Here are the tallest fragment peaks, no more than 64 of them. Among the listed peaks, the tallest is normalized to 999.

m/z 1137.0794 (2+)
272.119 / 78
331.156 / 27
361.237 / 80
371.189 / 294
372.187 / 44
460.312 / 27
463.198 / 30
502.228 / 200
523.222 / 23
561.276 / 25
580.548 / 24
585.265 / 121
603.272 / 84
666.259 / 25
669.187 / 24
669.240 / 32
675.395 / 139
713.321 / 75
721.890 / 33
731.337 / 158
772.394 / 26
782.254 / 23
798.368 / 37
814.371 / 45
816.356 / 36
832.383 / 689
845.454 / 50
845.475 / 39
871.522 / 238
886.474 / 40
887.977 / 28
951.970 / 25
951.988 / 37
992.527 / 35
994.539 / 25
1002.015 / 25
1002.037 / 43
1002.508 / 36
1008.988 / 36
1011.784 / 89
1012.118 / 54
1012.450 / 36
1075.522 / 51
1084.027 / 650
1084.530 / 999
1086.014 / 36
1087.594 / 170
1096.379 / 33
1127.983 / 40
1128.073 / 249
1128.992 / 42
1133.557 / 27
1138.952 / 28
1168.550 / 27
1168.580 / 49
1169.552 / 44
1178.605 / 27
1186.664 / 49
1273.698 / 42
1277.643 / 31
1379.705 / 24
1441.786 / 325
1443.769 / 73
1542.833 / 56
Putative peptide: (cam)-DVVMTQTPASVSEPVGGTVTIK, 0.75
Neutral mass: 2272.144 Da
Fragment matches: 371.189 = b(3); 460.312 = y(4); 502.228 = b(4); 585.265 = b(5)-H2O; 603.272 = b(5); 675.395 = y(7); 713.321 = b(6)-H2O; 731.337 = b(6); 814.371 = b(7)-H2O; 832.383 = b(7); 871.522 = y(9); 886.474 = y(18)++; 951.988 = y(19)++; 992.527 = y(20)-H2O++; 1087.594 = y(11); 1128.073 = prec-H2O++; 1169.552 = b(11)-NH3; 1186.664 = y(12); 1273.698 = y(13); 1441.786 = y(15); 1542.833 = y(16)

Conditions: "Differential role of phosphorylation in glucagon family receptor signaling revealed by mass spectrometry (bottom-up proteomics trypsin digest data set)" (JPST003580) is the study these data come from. Material from Homo sapiens was analysed. Sample details: strain: FreeStyle 293-F; material: cells; treatment: vehicle (DMSO); time: 10 min. The proteins were cleaved with trypsin.